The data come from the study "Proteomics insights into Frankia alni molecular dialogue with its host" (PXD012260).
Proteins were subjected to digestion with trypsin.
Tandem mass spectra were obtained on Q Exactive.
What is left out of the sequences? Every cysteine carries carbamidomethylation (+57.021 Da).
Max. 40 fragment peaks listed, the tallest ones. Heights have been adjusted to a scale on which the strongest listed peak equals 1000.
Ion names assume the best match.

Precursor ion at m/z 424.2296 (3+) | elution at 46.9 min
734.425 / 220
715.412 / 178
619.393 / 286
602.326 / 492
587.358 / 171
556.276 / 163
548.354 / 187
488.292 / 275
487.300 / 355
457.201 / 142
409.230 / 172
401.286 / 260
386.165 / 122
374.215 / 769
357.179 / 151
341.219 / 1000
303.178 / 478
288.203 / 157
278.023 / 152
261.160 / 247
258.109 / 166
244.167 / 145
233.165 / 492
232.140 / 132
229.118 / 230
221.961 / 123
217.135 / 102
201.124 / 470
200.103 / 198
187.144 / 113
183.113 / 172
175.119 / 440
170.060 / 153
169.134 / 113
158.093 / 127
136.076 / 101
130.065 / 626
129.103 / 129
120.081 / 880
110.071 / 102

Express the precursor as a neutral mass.
Applying (m/z − 1.00728) × 3 yields 1269.667 Da.

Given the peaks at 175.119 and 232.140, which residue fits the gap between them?
The spacing of 57.021 matches glycine (G), whose residue mass is 57.021.

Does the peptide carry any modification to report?
None.

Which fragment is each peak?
{"175.12": "y1 +R", "232.14": "y2 +G", "303.18": "y3 +A", "374.22": "y4 +A", "487.30": "y5 +L", "602.33": "y6 +D", "715.41": "y7 +L", "200.10": "b2 +AQ", "386.17": "b4 +AD", "457.20": "b5 +A", "556.28": "b6 +V", "158.09": "y1-NH3", "258.11": "ADA internal", "357.18": "ADAV internal"}

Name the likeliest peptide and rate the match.
  AQADAVLDLAAGR 0.99

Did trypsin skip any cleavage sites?
No, none.

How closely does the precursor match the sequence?
The calculated m/z comes out at 424.2298, for an error of -0.6 ppm.